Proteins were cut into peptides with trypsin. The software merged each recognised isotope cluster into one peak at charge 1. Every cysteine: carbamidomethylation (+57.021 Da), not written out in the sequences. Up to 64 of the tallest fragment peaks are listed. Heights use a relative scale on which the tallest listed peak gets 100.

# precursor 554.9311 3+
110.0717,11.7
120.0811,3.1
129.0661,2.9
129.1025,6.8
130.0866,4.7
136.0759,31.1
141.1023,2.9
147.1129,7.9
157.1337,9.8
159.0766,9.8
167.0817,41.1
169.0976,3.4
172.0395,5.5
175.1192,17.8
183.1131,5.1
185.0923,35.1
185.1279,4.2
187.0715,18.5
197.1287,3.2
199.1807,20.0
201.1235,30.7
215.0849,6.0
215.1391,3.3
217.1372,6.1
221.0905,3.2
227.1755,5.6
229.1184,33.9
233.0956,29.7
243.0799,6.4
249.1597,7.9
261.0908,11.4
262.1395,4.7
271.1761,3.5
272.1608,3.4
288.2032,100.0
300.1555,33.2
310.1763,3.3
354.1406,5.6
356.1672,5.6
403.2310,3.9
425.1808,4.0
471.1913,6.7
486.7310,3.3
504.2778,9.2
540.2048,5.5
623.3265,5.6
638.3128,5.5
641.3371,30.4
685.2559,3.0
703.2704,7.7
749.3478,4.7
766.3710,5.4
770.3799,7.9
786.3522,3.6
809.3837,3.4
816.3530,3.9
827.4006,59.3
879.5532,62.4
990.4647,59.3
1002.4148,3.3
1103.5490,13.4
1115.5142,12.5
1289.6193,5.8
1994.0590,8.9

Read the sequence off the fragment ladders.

Precursor (3+) at m/z 554.9311: neutral mass 1661.771 Da.

y ladder as read from the C-terminus, with water plus a proton (19.018) as the base:
y1 175.1192: +156.1014 = R
y2 288.2032: +113.0840 = L/I
y3 403.2310: +115.0278 = D
y4 504.2778: +101.0468 = T
y5 641.3371: +137.0593 = H
y6 770.3799: +129.0428 = E
y7 827.4006: +57.0207 = G
y8 990.4647: +163.0641 = Y
y9 1103.5490: +113.0843 = L/I
y? 1289.6193: +186.0703 = tentatively W, or A + D, or E + G, order unknown
From the last y ion to the intact peptide (MH+): 373.16 = an unassigned stretch

Result: [373.16 Da][186.0703 Da]LYGEHTDLR, incomplete where a mass is shown. L is written for L/I.

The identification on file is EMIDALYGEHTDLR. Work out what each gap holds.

373.16: EMI, 373.167 by calculation
186.0703: DA, 186.064 by calculation
Whole peptide: calculated 1661.772 Da, measured 1661.771.

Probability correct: 99%
Assigned peaks: [(175.12, "y1"), (288.20, "y2"), (403.23, "y3"), (504.28, "y4"), (641.34, "y5"), (770.38, "y6"), (827.40, "y7"), (990.46, "y8"), (1103.55, "y9"), (1289.62, "y11"), (261.09, "b2"), (271.18, "y2-NH3"), (623.33, "y5-H2O"), (809.38, "y7-H2O"), (486.73, "y8-H2O(2+)"), (243.08, "b2-H2O"), (356.17, "b3-H2O"), (471.19, "b4-H2O"), (233.10, "a2"), (157.13, "internal AL-CO"), (159.08, "internal DA-CO"), (185.13, "internal AL"), (187.07, "internal DA"), (201.12, "internal ID-CO"), (221.09, "internal YG"), (229.12, "internal ID"), (300.16, "internal IDA"), (354.14, "internal HTD"), (425.18, "internal GEHT"), (110.07, "imm(H)"), (136.08, "imm(Y)")]